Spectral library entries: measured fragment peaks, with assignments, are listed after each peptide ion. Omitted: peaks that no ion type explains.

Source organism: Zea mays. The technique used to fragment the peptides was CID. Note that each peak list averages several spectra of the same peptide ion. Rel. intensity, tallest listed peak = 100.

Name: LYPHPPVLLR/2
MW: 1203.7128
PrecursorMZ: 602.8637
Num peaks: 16
249.155 2 a2
277.147 4 b2
347.728 6 y6²⁺
398.173 2 int(YPH)
416.256 4 y7²⁺
464.783 24 y8²⁺
483.264 3 a4
500.344 2 y4
511.258 2 b4
546.312 4 y9²⁺
597.399 12 y5
677.421 9 y6-NH3
694.449 100 y6
831.503 10 y7
917.510 1 b8
928.560 20 y8
Certainty: 99%

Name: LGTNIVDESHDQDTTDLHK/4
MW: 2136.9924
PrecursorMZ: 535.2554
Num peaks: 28
215.098 13 int(VD)
273.118 17 int(GTN)
284.171 19 y2
358.205 18 a4
386.196 22 b4
397.251 30 y3
481.268 19 b5-H2O
494.270 6 y4-H2O
499.279 24 b5
512.272 22 y4
530.745 13 prec-H2O⁴⁺
605.275 23 y10²⁺
613.321 46 y5
648.785 37 y11²⁺
697.356 21 y6-NH3
704.297 22 b13-NH3²⁺
713.303 22 y12²⁺
714.377 17 y6
761.813 25 y13-H2O²⁺
762.305 20 y13-NH3²⁺
770.818 100 y13²⁺
811.835 17 y14-NH3²⁺
820.354 71 y14²⁺
829.395 14 y7
876.897 20 y15²⁺
933.912 16 y16²⁺
934.411 27 y16²⁺ iso1
1055.450 11 y9-NH3
Certainty: 99%

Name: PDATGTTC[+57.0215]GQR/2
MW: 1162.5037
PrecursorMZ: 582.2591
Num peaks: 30
185.087 3 a2
195.075 3 b2-H2O
213.085 7 b2
256.124 4 a3
284.118 19 b3
285.118 5 b3 iso1
343.164 3 y3-NH3
345.137 2 int(DATG)
360.193 4 y3
367.156 5 b4-H2O
385.165 18 b4
440.694 3 y8²⁺
467.206 8 y9-H2O²⁺
520.219 19 y4
524.714 7 y10-H2O²⁺
543.232 11 b6
573.246 38 prec-H2O²⁺
621.269 37 y5
626.259 4 b7-H2O
644.276 3 b7
722.312 32 y6
761.326 6 y7-H2O
779.334 100 y7
862.363 9 y8-H2O
880.382 76 y8
934.398 6 y9-NH3
951.417 83 y9
989.387 5 b10
1048.430 6 y10-H2O
1066.443 70 y10
Certainty: 99%

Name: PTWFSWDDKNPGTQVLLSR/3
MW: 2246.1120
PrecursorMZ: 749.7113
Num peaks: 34
375.228 18 y3
385.180 23 b3
485.780 72 y9²⁺
488.310 41 y4
504.253 19 a4
532.252 27 b4
542.801 24 y10²⁺
587.376 31 y5
619.279 18 b5
639.274 34 b10²⁺
639.774 36 b10²⁺ iso1
664.360 22 y12²⁺
664.862 30 y12²⁺ iso1
715.437 47 y6
721.877 28 y13²⁺
743.698 62 prec-H2O³⁺
744.028 100 prec-NH3³⁺
814.914 21 y14²⁺
816.479 32 y7
821.851 14 b14-H2O²⁺
858.429 82 y15²⁺
873.503 21 y8
880.396 23 b15²⁺
920.381 24 b7
931.960 40 y16²⁺
932.462 54 y16²⁺ iso1
970.555 61 y9
1025.003 46 y17²⁺
1025.501 70 y17²⁺ iso1
1035.407 17 b8
1075.522 33 y18²⁺
1084.604 19 y10
1277.542 21 b10
1278.549 23 b10 iso1
Certainty: 99%